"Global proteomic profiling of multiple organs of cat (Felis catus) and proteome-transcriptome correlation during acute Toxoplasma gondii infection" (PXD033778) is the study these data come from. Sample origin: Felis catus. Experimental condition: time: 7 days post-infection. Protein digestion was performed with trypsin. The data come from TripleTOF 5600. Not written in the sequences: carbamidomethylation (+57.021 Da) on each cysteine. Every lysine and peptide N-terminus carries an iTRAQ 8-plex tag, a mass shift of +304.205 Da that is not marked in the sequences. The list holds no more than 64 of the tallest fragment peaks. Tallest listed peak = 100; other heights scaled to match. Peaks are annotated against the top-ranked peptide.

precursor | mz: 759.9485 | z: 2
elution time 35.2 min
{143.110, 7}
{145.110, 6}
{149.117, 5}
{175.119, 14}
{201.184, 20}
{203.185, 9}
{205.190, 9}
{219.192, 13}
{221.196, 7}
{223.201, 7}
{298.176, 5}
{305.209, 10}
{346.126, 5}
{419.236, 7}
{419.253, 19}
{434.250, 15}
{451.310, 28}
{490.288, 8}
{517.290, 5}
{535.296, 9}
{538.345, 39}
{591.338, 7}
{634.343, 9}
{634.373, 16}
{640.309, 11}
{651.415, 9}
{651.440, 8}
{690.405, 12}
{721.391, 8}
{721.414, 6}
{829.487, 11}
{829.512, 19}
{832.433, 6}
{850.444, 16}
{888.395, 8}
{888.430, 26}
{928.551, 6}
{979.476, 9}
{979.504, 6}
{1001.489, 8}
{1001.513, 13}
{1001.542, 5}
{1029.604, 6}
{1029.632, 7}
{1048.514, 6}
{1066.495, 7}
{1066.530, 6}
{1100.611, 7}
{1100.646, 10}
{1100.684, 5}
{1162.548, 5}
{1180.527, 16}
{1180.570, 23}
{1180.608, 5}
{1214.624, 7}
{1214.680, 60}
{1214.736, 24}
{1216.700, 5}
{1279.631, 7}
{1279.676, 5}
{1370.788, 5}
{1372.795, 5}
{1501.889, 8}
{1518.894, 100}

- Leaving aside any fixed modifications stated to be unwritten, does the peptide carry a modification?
  The answer is no.

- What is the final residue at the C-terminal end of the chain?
  That is arginine (R).

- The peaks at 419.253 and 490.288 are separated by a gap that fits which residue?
  With a residue mass of 71.037, alanine (A) matches the gap of 71.035.

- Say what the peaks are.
  y1 at 175.12, y7 at 829.49, y8 at 928.55, y9 at 1029.60, y10 at 1100.65, b1 at 419.25, b2 at 490.29, b3 at 591.34, b4 at 690.41, b8-H2O at 1100.61, b9-NH3 at 1214.68, prec at 1518.89, TVP internal at 298.18, tag ion at 305.21

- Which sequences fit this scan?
  1. NATVPVTMLIR (near certain)

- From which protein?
  RanBD1 domain-containing protein (NUP50, A0ABI7Z2S9), residues 440 to 450.